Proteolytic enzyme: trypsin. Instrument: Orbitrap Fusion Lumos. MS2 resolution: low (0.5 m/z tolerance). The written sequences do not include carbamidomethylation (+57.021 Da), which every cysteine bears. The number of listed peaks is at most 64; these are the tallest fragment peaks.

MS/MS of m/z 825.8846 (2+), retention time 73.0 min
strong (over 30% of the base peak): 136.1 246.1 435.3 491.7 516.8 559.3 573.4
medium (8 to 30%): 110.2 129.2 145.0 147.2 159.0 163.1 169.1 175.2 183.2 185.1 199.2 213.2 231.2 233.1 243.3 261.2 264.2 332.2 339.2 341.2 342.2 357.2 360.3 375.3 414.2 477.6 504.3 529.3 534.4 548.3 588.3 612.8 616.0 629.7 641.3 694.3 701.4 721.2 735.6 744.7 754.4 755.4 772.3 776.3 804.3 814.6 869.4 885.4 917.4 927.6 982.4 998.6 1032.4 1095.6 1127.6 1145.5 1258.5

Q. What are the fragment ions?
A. 163.1 -> y2 +GS, 264.2 -> y3 +T, 261.2 -> b2 +YP, 332.2 -> b3 +A, 504.3 -> b5 +GD, 804.3 -> b7 +YH, 917.4 -> b8 +L, 1032.4 -> b9 +D, 516.8 -> b9++, 1145.5 -> b10 +L, 573.4 -> b10++, 1258.5 -> b11 +L, 145.0 -> y2-H2O, 246.1 -> y3-H2O, 1127.6 -> b10-H2O, 233.1 -> a2, 776.3 -> a7, 110.2 -> imm(H)

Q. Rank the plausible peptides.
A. {"YPAGDYHLDLLETGS": "very high"}

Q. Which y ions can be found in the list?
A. y2 and y3.

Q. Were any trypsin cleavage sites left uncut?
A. No missed sites.

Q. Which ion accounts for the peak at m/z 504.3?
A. The annotation at m/z 504.3 is b5, which stands for the first 5 residues (YPAGD), charge 1+.